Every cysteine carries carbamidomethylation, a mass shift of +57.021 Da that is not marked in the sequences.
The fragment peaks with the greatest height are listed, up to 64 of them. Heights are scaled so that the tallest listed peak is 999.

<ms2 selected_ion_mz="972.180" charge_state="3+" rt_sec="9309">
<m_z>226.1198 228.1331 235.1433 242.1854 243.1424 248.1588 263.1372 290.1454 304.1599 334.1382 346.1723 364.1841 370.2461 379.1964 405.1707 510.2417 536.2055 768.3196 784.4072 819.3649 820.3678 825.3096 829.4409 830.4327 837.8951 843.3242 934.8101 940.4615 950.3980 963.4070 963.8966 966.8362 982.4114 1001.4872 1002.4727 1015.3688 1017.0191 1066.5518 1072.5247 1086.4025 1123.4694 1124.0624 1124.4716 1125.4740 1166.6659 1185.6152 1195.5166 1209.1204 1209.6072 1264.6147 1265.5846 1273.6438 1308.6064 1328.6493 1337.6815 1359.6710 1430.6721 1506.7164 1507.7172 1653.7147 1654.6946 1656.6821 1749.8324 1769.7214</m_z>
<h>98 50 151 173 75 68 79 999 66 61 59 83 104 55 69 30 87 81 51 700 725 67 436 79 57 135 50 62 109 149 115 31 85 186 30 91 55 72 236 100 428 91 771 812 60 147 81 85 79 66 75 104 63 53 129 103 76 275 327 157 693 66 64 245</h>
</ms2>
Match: LKQEGIDVGLINKPTLNVVDEEMMTK
Confidence in the match: good
Elemental formula: C126H216N32O42S2; Calculated mass: 2913.5191 Da; Explained intensity: 14%; Order not fixed by the main ion series: L1-K2, E4-D7, V8-I11, N12-K13, P14-T15, N17-V18, V19-D20, T25-K26
Annotation:
b2 242.19
y2 248.16
b3 370.25
y3 379.20
y4 510.24
y6 768.32
b7 784.41
y8 982.41
b11 1166.67
y10 1195.52
y23-NH3(2+) 1264.61
y11 1308.61
y24-NH3(2+) 1328.65
y13 1506.72
y13 M+1 1507.72

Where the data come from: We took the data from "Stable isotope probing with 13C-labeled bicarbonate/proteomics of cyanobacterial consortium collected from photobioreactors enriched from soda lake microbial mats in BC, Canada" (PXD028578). This sample is of Phormidium sp. OSCR origin. Experimental condition: material: cell pellet; treatment: 13C-bicarbonate (2% 13C); setting: stirred photobioreactor, 16:8 h light:dark. The protein sample was treated with trypsin for digestion. These are HCD spectra acquired on Q Exactive.